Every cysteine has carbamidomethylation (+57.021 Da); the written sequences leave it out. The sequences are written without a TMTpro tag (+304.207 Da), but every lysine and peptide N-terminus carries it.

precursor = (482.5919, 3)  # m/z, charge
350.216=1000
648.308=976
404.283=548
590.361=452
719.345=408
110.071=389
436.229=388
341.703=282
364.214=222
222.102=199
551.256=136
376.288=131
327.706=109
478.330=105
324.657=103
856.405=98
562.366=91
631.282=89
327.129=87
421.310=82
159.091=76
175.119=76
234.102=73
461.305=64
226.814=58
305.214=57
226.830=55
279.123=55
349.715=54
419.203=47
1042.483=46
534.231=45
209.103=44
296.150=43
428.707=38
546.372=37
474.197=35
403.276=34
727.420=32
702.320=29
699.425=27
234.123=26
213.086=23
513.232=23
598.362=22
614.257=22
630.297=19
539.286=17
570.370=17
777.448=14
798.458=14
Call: VWHAPDNFR - near certain
Chemical formula: C61[13C]7H97N17[15N]2O16; Error: +0.2 ppm; Cleavages seen: 7 of 8; Precursor neutral mass: 1444.754 Da
Interpreted peaks:
350.216=1000 "unknown"
648.308=976 "y5"
404.283=548 "b1"
590.361=452 "b2"
719.345=408 "y6"
110.071=389 "H immonium"
436.229=388 "y3"
341.703=282 "unknown"
364.214=222 "b3(2+)"
222.102=199 "unknown"
551.256=136 "y4"
376.288=131 "a1"
327.706=109 "unknown"
478.330=105 "unknown"
324.657=103 "y5(2+)"
856.405=98 "y7"
562.366=91 "a2"
631.282=89 "y5-NH3"
327.129=87 "PDN internal"
421.310=82 "unknown"
159.091=76 "W immonium"
175.119=76 "y1"
234.102=73 "unknown"
461.305=64 "unknown"
226.814=58 "unknown"
305.214=57 "tag ion"
226.830=55 "unknown"
279.123=55 "unknown"
349.715=54 "unknown"
419.203=47 "y3-NH3"
1042.483=46 "y8"
534.231=45 "y4-NH3"
209.103=44 "HA internal"
296.150=43 "unknown"
428.707=38 "y7(2+)"
546.372=37 "unknown"
474.197=35 "PDNF internal"
403.276=34 "unknown"
727.420=32 "b3"
702.320=29 "y6-NH3"
699.425=27 "a3"
234.123=26 "unknown"
213.086=23 "PD internal"
513.232=23 "y8-NH3(2+)"
598.362=22 "unknown"
614.257=22 "unknown"
630.297=19 "y5-H2O"
539.286=17 "unknown"
570.370=17 "unknown"
777.448=14 "unknown"
798.458=14 "b4"

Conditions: The proteins had been digested by trypsin. The experiment used Orbitrap Fusion Lumos as its mass spectrometer.